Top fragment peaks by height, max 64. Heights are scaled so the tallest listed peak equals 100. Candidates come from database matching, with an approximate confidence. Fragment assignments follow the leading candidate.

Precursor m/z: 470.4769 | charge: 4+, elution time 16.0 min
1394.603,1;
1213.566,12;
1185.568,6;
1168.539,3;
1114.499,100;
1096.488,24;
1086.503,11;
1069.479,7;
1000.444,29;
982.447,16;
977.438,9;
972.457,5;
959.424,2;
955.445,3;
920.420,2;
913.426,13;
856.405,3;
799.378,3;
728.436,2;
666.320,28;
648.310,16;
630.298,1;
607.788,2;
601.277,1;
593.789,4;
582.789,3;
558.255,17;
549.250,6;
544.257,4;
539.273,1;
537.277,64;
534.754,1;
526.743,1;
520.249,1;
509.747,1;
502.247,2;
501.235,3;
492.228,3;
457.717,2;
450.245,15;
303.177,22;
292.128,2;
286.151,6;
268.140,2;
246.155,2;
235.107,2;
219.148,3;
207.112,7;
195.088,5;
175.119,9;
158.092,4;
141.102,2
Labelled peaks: {"y1 +R": 175.119, "y2 +A": 246.155, "y3 +G": 303.177, "y4 +F": 450.245, "y5 +S": 537.277, "y6 +E": 666.320, "b2 +HG": 195.088, "b5 +SRY": 601.277, "b7 +PT": 799.378, "b8 +G": 856.405, "b9 +G": 913.426, "b11 +SN": 1114.499, "b12 +V": 1213.566, "y1-NH3": 158.092, "y3-NH3": 286.151, "y5-NH3": 520.249, "y6-H2O": 648.310, "b10-H2O": 982.447, "b11-H2O": 1096.488, "a11": 1086.503, "a12": 1185.568, "int. SF-CO": 207.112, "int. SF": 235.107, "int. SFG": 292.128}
Proposed sequence: HGSRYPTGGSNVESFGAR
Conf.: secure, 99%
Alternative assignments: n/a
Calculated monoisotopic mass: 1877.8769 Da; Mass error: +0.9 ppm; Matched intensity: 75%; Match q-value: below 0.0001; From protein: 3-phytase (SMACR_02975, A0A8S8ZYR7); Position in protein: 204-221; Protein's organism: Sordaria macrospora; Residues the ladder does not order: H1-G2, S3-Y5, P6-T7, S10-N11

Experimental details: This one is from Sordaria macrospora. Sample details: strain: R19027 (wild type); genotype: wild type; genome: PRJNA391581; material: mycelium; time: 7 days; medium: BMM liquid medium; method: trypsin digestion, pH 8. The proteins were cleaved with trypsin.